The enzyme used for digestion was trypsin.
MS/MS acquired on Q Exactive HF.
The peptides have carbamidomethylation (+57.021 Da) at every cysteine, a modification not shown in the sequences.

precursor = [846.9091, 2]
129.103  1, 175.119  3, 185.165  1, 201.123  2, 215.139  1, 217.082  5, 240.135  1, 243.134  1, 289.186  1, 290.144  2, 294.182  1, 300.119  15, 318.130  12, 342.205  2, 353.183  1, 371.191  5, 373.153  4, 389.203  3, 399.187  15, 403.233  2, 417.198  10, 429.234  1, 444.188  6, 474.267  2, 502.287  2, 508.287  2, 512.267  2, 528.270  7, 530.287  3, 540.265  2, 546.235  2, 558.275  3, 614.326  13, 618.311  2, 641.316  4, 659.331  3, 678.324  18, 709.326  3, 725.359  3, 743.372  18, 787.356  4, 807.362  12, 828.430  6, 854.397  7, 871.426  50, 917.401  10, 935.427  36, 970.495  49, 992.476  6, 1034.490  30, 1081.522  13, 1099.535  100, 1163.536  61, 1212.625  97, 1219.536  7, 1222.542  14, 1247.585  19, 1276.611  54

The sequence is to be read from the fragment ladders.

Taking the precursor at m/z 846.9091 with its charge of 2+, we get a neutral mass of 1691.804 Da.

y ladder as read from the C-terminus, with water plus a proton (19.018) as the base:
y1 175.119: +156.101 = R
y2 290.144: +115.025 = D
y3 403.233: +113.089 = L/I
y4 474.267: +71.034 = A
y6 678.324: +204.057 = a gap that could be G + M(+15.99)
y7 807.362: +129.038 = E
y8 935.427: +128.065 = Q
y9 1034.490: +99.063 = V
y10 1163.536: +129.046 = E
y11 1276.611: +113.075 = L/I
Delta mass, final y ion to intact peptide (MH+): 416.20 = a gap of unknown composition

b ladder (N-terminus first), start = proton (1.007):
b2 217.082: +216.075 = a gap that could be D + T, or E + S
b3 318.130: +101.048 = T
b4 417.198: +99.068 = V
b5 530.287: +113.089 = L/I
b6 659.331: +129.044 = E

These steps get as far as {216.075}TVLEVQE{204.057}ALDR, leaving the gaps open. I and L are not distinguished.

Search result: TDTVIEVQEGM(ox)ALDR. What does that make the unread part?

The gap of 216.075 is TD, calculated 216.075.
The gap of 204.057 is GM(ox), calculated 204.057.
The peptide's calculated mass is 1691.804 Da.

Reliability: firm, 99%
Fragment annotation:
  175.119 y1
  290.144 y2
  403.233 y3
  474.267 y4
  678.324 y6
  807.362 y7
  935.427 y8
  1034.490 y9
  1163.536 y10
  1276.611 y11
  217.082 b2
  318.130 b3
  417.198 b4
  530.287 b5
  659.331 b6
  1219.536 b11
  614.326 y6-CH4SO
  743.372 y7-CH4SO
  871.426 y8-CH4SO
  917.401 y8-H2O
  970.495 y9-CH4SO
  1099.535 y10-CH4SO
  1212.625 y11-CH4SO
  300.119 b3-H2O
  399.187 b4-H2O
  512.267 b5-H2O
  641.316 b6-H2O
  389.203 a4
  502.287 a5
  201.123 internal TV
  215.139 internal IE-CO
  243.134 internal IE
  429.234 internal DTVI